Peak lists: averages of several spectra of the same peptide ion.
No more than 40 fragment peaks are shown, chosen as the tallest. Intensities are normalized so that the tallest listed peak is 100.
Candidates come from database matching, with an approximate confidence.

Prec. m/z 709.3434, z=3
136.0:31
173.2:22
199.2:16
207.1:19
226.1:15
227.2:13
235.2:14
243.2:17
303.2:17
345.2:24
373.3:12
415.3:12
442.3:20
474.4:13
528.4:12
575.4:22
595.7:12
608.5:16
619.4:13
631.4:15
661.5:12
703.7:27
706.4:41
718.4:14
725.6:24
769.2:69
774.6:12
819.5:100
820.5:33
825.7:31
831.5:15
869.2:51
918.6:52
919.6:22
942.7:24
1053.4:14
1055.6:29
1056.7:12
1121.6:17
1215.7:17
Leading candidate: QNFSLSSFC[Carbamidomethyl]HVLMTEIGR (prob. 99%)
Mods: carbamidomethylation on C9 | Molecular formula: C92H144N26O28S2 | Theoretical neutral mass: 2125.0085 Da | Residues the ladder does not order: Q1-N2, S7-F8, I16-R18
Assigned peaks:
| m/z | ion |
|---|---|
| 173.2 | y3++ |
| 226.1 | b2-NH3+ |
| 243.2 | b2+ |
| 345.2 | y3+ |
| 373.3 | b3-NH3+ |
| 474.4 | y4+ |
| 528.4 | y9++ |
| 575.4 | y5+ |
| 608.5 | y10++ |
| 703.7 | parent-H2O+++ |
| 706.4 | y6+ |
| 725.6 | y12++ |
| 769.2 | y13++ |
| 819.5 | y7+ |
| 820.5 | y7+ iso1 |
| 825.7 | y14++ |
| 869.2 | y15++ |
| 918.6 | y8+ |
| 919.6 | y8+ iso1 |
| 942.7 | y16++ |
| 1055.6 | y9+ |
| 1056.7 | y9+ iso1 |
| 1215.7 | y10+ |

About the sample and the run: The sample material stems from Zea mays. Fragment ions were generated by HCD. Fragments were measured at unit resolution, so match them within 0.5 m/z.